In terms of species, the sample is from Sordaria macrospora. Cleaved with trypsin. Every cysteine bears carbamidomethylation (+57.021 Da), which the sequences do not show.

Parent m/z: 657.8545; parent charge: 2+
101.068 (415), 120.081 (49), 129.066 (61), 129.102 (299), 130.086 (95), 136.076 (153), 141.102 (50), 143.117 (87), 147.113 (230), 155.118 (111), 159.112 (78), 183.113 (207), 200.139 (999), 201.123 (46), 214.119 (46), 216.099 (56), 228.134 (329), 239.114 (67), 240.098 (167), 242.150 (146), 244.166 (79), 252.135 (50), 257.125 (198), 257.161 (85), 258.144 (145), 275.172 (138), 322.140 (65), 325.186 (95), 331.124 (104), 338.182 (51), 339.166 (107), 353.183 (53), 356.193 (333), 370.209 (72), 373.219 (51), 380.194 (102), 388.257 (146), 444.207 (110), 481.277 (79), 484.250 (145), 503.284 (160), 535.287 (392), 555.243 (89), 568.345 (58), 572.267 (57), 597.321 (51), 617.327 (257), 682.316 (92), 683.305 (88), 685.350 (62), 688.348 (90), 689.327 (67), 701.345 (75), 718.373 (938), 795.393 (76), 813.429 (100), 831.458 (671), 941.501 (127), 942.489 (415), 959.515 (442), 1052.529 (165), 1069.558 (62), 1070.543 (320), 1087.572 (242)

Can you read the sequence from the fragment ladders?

The precursor's neutral mass is 1313.694 Da, given m/z 657.8545 and charge 2+.

y ladder, read from the C-terminal end, beginning with water plus a proton (19.018):
y1 147.113: +128.095 = K
y2 275.172: +128.059 = Q
y3 388.257: +113.085 = L/I
y4 503.284: +115.027 = D
y5 617.327: +114.043 = N
y6 718.373: +101.046 = T
y7 831.458: +113.085 = L/I
y8 959.515: +128.057 = Q
y9 1087.572: +128.057 = Q
MH+ - last y ion: 227.13 = a gap (could be A + R, or L/I + N, or Q + V, in either order)

Beginning at a proton (1.007), read the b ions from the N-terminus:
b2 228.134: +227.127 = a gap (could be A + R, or L/I + N, or Q + V, in either order)
b3 356.193: +128.059 = Q
b4 484.250: +128.057 = Q

These singly charged ions give only part of the sequence: <227.127>QQLTNDLQK. Mass does not tell L from I, so L stands for either.

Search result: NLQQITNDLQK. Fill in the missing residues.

NL accounts for the 227.127 gap (calc. 227.127).
Whole peptide: calculated 1313.694 Da, measured 1313.694.

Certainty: very strong
Interpreted peaks:
* 129.102 = y1-H2O
* 130.086 = y1-NH3
* 147.113 = y1
* 200.139 = a2
* 216.099 = internal TN
* 228.134 = b2
* 242.150 = internal LQ
* 257.125 = internal QQ
* 257.161 = y2-H2O
* 258.144 = y2-NH3
* 275.172 = y2
* 331.124 = internal TND
* 338.182 = b3-H2O
* 339.166 = b3-NH3
* 356.193 = b3
* 370.209 = internal LQQ
* 388.257 = y3
* 444.207 = internal ITND
* 484.250 = b4
* 503.284 = y4
* 535.287 = y9-H2O^2
* 617.327 = y5
* 701.345 = y6-NH3
* 718.373 = y6
* 795.393 = b7-NH3
* 831.458 = y7
* 941.501 = y8-H2O
* 942.489 = y8-NH3
* 959.515 = y8
* 1069.558 = y9-H2O
* 1070.543 = y9-NH3
* 1087.572 = y9